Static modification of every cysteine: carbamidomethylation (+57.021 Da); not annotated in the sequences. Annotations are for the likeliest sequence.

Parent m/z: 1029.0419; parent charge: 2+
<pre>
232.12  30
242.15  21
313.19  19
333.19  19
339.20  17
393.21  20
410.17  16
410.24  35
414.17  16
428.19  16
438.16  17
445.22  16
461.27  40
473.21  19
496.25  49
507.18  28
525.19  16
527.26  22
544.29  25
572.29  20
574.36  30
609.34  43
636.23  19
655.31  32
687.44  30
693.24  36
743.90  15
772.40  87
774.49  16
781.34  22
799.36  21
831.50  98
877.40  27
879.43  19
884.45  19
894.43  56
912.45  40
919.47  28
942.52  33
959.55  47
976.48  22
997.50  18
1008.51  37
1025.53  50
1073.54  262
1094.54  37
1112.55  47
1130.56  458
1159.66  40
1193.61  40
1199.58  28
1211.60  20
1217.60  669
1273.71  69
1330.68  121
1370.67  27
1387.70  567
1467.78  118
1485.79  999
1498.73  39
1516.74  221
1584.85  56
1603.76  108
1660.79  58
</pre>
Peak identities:
| m/z | ion |
|---|---|
| 461.27 | y4 |
| 574.36 | y5 +L |
| 687.44 | y6 +L |
| 831.50 | y8 +GS |
| 959.55 | y9 +Q |
| 1159.66 | y11 +SL |
| 1273.71 | y12 +N |
| 1485.79 | y14 +PD |
| 1584.85 | y15 +V |
| 242.15 | b3 +GLA |
| 313.19 | b4 +A |
| 572.29 | b6 +CV |
| 942.52 | y9-NH3 |
| 1467.78 | y14-H2O |
| 544.29 | a6 |
| 655.31 | internal-PDNSLQ |
Rank 1: GLAACVPDNSLQGSLLSVQK
Conf.: 0.99
Modifications: only the fixed ones | Elemental formula: C87H149N25O30S | Calculated mass: 2056.0623 Da | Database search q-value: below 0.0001 | Taxon: Toxoplasma gondii
Apparently also in the isolation window: EDGPGSEGLSGPGFYLYTGR (2+, m/z 1029.98): y3 333.19, y4 496.25, y5 609.34, y6 772.40, y7 919.47, y8 976.48, y9 1073.54, y10 1130.56, y11 1217.60, y12 1330.68, y13 1387.70, y14 1516.74, y16 1660.79

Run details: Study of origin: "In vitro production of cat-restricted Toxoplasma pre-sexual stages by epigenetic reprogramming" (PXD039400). The study's record names Homo sapiens and Toxoplasma gondii RH. Peptides were produced with trypsin as the protease. The spectra were recorded on Q Exactive HF.